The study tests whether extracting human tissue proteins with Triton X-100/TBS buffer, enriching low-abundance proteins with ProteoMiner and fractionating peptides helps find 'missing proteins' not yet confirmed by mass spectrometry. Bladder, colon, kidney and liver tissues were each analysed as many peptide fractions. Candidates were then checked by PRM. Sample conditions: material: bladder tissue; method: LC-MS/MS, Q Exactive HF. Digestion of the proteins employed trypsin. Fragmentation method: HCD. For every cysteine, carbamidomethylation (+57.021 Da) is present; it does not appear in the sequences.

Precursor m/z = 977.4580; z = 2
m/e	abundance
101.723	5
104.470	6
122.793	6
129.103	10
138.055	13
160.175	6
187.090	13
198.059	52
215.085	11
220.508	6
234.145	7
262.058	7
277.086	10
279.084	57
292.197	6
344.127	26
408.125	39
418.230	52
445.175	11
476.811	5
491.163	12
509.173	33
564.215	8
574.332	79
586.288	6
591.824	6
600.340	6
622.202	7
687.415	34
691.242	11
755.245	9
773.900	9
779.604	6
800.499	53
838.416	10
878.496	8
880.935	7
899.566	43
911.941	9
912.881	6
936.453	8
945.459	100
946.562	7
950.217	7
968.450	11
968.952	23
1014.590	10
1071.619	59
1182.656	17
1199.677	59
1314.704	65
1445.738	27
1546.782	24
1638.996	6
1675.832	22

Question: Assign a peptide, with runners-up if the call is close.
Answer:
  MM(+15.99)ETMDQGDVIIRPSSK, probability 85%
  M(+15.99)METMDQGDVIIRPSSK, probability 10%
Localization is not certain.

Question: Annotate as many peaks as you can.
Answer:
y1-H2O	129.10
b2-CH4SO	215.09
y2	234.15
int. M(+15.99)E	277.09
b2	279.08
b3-CH4SO	344.13
b3	408.13
y4	418.23
b4-CH4SO	445.18
b4-H2O	491.16
b4	509.17
y5	574.33
y11-NH3 2+	591.82
y11 2+	600.34
b5-H2O	622.20
y6	687.42
b6-CH4SO	691.24
b6	755.25
y14 2+	773.90
y7	800.50
y15 2+	838.42
y8	899.57
y16 2+	911.94
p-CH4SO 2+	945.46
p-H2O 2+	968.45
p-NH3 2+	968.95
y9	1014.59
y10	1071.62
y11-NH3	1182.66
y11	1199.68
y12	1314.70
y13	1445.74
y14	1546.78
y15	1675.83

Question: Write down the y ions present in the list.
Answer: y2, y4, y5, y6, y7, y8, y9, y10, y11, y12, y13, y14, y15 and y16.

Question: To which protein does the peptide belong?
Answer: Transcription elongation factor SPT6 (SUPT6H, Q7KZ85), residues 1346 to 1362.

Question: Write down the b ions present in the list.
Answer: b2, b3, b4 and b6.

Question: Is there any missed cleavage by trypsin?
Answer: Missed cleavages: none.